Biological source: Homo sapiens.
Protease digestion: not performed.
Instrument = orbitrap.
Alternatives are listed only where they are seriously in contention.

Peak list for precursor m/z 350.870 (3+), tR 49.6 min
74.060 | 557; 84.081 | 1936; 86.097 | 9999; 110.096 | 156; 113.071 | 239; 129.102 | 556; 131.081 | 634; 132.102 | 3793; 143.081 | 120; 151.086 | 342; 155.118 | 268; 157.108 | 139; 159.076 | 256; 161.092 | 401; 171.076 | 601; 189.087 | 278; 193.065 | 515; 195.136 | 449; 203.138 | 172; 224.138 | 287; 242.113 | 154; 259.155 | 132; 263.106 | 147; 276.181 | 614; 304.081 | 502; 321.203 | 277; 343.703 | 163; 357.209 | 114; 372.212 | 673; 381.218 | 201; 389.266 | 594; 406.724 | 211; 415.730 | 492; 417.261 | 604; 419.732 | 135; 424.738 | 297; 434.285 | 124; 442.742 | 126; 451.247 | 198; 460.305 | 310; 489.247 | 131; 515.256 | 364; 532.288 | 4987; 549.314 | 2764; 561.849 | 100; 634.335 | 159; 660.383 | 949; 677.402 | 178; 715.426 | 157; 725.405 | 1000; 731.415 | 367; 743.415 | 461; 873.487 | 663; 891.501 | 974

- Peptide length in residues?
  Residue count: 9.

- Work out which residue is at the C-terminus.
  Leucine or isoleucine, written L/I.

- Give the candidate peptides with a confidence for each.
  RFIDKTSAL, probability 99%

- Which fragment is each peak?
  m/z 74.060: immonium T
m/z 84.081: immonium K-17
m/z 86.097: immonium L/I
m/z 131.081: internal SA-28
m/z 132.102: y1
m/z 159.076: internal SA
m/z 161.092: internal TS-28
m/z 171.076: internal TS-18
m/z 189.087: internal TS
m/z 203.138: y2
m/z 276.181: a2
m/z 372.212: b6-18^2+
m/z 381.218: b6^2+
m/z 389.266: a3
m/z 415.730: b7-18^2+
m/z 417.261: b3
m/z 424.738: b7^2+
m/z 451.247: b8-18^2+
m/z 515.256: b4-17
m/z 532.288: b4
m/z 634.335: y6
m/z 660.383: b5
m/z 743.415: b6-18

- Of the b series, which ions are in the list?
  b3, b4, b5, b6 and b7.

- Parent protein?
  Usherin (USH2A, O75445), residues 2682 to 2690.

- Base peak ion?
  It is immonium L/I at m/z 86.097: the immonium ion of leucine or isoleucine.

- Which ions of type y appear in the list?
  y1, y2 and y6.